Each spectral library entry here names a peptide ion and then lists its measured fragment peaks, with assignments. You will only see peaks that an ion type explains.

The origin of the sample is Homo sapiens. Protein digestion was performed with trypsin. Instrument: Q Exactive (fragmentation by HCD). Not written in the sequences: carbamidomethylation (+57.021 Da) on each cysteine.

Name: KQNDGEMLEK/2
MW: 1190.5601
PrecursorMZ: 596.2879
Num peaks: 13
129.102 999 y1-H2O
130.086 329 y1-NH3
147.113 410 y1
240.134 262 b2-NH3
258.145 276 y2-H2O
520.279 175 y4
587.778 134 parent-NH3 2+
672.296 140 b6
803.332 139 b7
916.422 115 b8
935.409 272 y8
1046.441 175 y9-NH3
1063.474 122 y9
P(correct): 99%

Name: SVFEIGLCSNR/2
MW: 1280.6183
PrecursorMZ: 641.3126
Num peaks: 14
120.081 566 immonium F
159.112 477 a2
175.119 249 y1
187.108 281 b2
289.160 228 y2
334.177 213 b3
376.195 119 y3
463.217 104 b4
536.221 217 y4
649.302 139 y5
706.327 999 y6
819.412 645 y7
948.458 196 y8
1095.524 336 y9
P(correct): 90%

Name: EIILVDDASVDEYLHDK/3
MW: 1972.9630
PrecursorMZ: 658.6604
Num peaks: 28
136.076 101 immonium Y
147.113 84 y1
185.165 316 LV-CO internal
199.180 344 II-CO internal
213.160 125 LV internal
215.139 999 a2
225.123 99 b2-H2O
227.175 301 II internal
231.061 185 DD internal
243.134 424 b2
253.093 158 HD internal
262.139 154 y2
302.099 156 DDA internal
330.129 231 VDD internal
338.207 238 b3-H2O
356.218 112 b3
399.198 466 y3
512.283 174 y4
675.343 151 y5
703.802 87 y12 2+
753.342 87 y13 2+
804.388 178 y6
919.414 469 y7
1018.484 248 y8
1105.514 411 y9
1176.554 137 y10
1291.575 98 y11
1406.600 225 y12
P(correct): 99%